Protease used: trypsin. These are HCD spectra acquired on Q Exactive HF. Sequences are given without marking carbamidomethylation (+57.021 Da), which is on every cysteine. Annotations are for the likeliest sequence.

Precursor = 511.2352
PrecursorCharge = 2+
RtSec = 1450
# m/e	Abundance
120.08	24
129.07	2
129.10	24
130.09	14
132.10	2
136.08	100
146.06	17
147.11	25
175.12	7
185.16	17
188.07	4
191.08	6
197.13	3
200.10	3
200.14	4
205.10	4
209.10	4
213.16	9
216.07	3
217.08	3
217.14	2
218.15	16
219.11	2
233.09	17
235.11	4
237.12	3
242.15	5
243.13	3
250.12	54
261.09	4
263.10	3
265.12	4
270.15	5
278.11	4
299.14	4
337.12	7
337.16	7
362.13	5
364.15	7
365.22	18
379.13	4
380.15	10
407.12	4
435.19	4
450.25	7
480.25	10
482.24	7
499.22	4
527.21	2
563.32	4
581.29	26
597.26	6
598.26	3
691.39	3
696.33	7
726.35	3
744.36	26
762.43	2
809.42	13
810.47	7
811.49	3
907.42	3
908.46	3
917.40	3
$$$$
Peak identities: y1 = 147.11; y2 = 218.15; y3 = 365.22; y4 = 480.25; y5 = 581.29; y6 = 744.36; y7 = 907.42; b2 = 278.11; y1-H2O = 129.10; y1-NH3 = 130.09; y2-H2O = 200.14; y6-H2O = 726.35; b2-NH3 = 261.09; a2 = 250.12; internal-TD = 217.08; internal-FA = 219.11; internal-DF-CO = 235.11; internal-YT-CO = 237.12; internal-DF = 263.10; internal-YT = 265.12; internal-YTD-H2O = 362.13; internal-TDF = 364.15; internal-YTD = 380.15; internal-TDFA = 435.19; internal-YTDF = 527.21; immonium F = 120.08; immonium Y = 136.08
ID: NYYTDFAK
Certainty: near certain, 99%
Competing matches: n/a
Modifications: none | Calculated monoisotopic mass: 1020.4553 Da | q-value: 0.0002